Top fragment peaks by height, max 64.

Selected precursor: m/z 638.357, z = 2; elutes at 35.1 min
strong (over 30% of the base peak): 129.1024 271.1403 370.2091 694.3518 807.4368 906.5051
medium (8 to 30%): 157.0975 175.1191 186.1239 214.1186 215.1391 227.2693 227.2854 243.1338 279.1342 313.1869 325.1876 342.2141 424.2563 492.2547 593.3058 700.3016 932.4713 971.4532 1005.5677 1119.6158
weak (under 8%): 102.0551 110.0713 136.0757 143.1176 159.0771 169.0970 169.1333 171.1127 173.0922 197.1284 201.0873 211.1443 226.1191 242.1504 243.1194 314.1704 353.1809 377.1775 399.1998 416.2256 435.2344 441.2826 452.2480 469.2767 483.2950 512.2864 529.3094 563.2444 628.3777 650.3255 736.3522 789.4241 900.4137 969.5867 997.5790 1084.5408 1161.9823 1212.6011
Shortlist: {"GVNVVLTTGRPY": "secure, 99%"}
PTMs: none
Chemical formula: C57H94N16O17
Share of listed intensity explained: 73%
Measured neutral mass: 1274.699 Da
Stretches of unproven order: G1-V2, P11-Y12
Peak labels: 807.44 y7, 906.51 y8, 271.14 b3, 694.35 y6, 370.21 b4, 129.10 a2, 186.12 VN-CO internal, 342.21 a4, 279.13 y2, 157.10 b2, 593.31 y5, 214.12 VN internal, 492.25 y4, 1005.57 y9, 313.19 VNV internal, 215.14 LT internal, 1119.62 y10, 353.18 b4-NH3, 416.23 TTGR internal, 997.58 b10, 469.28 b5, 789.42 y7-H2O, 159.08 TG internal, 441.28 a5, 969.59 a10, 452.25 b5-NH3, 136.08 imm(Y), 197.13 LT-H2O internal, 435.23 y3

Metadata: enzyme=trypsin. The experiment used HCD for fragmentation.